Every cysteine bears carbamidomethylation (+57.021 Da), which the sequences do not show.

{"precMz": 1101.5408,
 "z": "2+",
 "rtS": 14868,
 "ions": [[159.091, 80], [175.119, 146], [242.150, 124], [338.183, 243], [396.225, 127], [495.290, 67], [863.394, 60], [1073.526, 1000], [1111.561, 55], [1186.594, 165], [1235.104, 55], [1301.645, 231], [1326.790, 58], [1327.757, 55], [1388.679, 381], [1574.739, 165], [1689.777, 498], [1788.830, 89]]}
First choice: AGLATVDWSDIPLAMEDIER
Confidence: 99%
Molecular formula: C96H152N24O33S
Theoretical neutral mass: 2201.0674 Da
Share of listed intensity explained: 89%
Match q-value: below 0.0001
Source protein: TonB-dependent receptor (PP_4171, Q88FC7)
Species: Pseudomonas putida
Measured neutral mass: 2201.067 Da
Order taken from the database: A1-L3, A4-T5, P12-L13, A14-E19
Fragment annotation:
159.09 → imm W
175.12 → y1+
242.15 → b3+
396.23 → b5-H2O+
495.29 → b6-H2O+
863.39 → y7+
1073.53 → y9+
1111.56 → b11-H2O+
1186.59 → y10+
1301.65 → y11+
1388.68 → y12+
1574.74 → y13+
1689.78 → y14+
1788.83 → y15+

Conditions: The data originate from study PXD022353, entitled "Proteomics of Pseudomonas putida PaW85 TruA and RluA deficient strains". The analysed material came from Pseudomonas putida KT2440. Sample details: strain: PaW85 (KT2440 isogenic); material: whole cells; genotype: rluA deletion; medium: M9 glucose + casamino acids; time: mid-log phase. Protein cleavage by trypsin. Instrument = LTQ Orbitrap XL.